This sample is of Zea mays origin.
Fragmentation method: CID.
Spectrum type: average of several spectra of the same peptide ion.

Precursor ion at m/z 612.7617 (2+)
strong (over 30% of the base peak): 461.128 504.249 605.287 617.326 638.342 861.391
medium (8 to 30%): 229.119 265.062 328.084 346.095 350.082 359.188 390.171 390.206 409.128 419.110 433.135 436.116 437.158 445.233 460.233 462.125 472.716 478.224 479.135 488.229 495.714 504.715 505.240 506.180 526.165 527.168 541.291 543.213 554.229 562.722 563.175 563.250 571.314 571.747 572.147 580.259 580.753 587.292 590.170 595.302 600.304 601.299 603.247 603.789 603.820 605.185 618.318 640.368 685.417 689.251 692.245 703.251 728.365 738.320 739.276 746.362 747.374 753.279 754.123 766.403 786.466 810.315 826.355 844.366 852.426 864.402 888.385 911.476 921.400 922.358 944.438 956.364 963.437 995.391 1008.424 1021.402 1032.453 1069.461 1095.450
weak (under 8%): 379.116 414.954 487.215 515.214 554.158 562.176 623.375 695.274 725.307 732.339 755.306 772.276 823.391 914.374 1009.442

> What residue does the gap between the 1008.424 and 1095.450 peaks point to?
gap=87.026; residue=serine (S); residue mass=87.032

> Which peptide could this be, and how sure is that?
ESM(+15.99)DELNSQR, 99%

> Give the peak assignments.
346.095 is b3-H2O | 390.206 is y3 | 461.128 is b4-H2O | 462.125 is b4-H2O M+1 | 472.716 is y8-CH4SO^2+ | 479.135 is b4 | 487.215 is y4-NH3 | 495.714 is y8-H2O^2+ | 504.249 is y4 | 504.715 is y8^2+ | 580.753 is prec-CH4SO^2+ | 590.170 is b5-H2O | 600.304 is y5-NH3 | 601.299 is y5-NH3 M+1 | 617.326 is y5 | 618.318 is y5 M+1 | 703.251 is b6-H2O | 728.365 is y6-H2O | 746.362 is y6 | 844.366 is y7-NH3 | 861.391 is y7 | 944.438 is y8-CH4SO | 1008.424 is y8 | 1009.442 is y8 M+1 | 1095.450 is y9

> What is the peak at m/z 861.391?
m/z 861.391 = y7; the last 7 residues (DELNSQR), charge 1+.

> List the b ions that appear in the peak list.
b4.